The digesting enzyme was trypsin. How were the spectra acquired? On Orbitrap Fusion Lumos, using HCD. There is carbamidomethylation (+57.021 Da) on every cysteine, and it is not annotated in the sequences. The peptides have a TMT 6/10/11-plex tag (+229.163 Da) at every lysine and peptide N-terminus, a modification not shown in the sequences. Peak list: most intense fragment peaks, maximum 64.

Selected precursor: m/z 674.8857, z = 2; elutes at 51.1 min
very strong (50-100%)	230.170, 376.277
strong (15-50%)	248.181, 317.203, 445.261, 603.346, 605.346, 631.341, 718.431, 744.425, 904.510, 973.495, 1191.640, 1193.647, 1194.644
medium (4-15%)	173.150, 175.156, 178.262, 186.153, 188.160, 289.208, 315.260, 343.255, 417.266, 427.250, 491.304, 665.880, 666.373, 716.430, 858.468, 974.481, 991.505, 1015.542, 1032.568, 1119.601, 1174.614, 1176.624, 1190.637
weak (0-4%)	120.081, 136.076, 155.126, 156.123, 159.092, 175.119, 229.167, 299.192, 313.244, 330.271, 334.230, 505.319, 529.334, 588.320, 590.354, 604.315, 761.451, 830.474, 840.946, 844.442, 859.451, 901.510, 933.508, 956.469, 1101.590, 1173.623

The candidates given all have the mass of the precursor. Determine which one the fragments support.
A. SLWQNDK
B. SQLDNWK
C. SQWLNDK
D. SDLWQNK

The peptide is SQWLNDK (C).

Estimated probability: 0.99
Matched peaks:
y1: 376.277
y2: 491.304
y3: 605.346
y4: 718.431
y5: 904.510
y6: 1032.568
b1: 317.203
b2: 445.261
b3: 631.341
b4: 744.425
b5: 858.468
b6: 973.495
y3-NH3: 588.320
y6-NH3: 1015.542
b2-H2O: 427.250
b6-NH3: 956.469
a1: 289.208
a2: 417.266
a3: 603.346
a4: 716.430
a5: 830.474
parent-H2O²⁺: 665.880
parent-NH3²⁺: 666.373
Imm-W: 159.092
cleaved tag: 230.170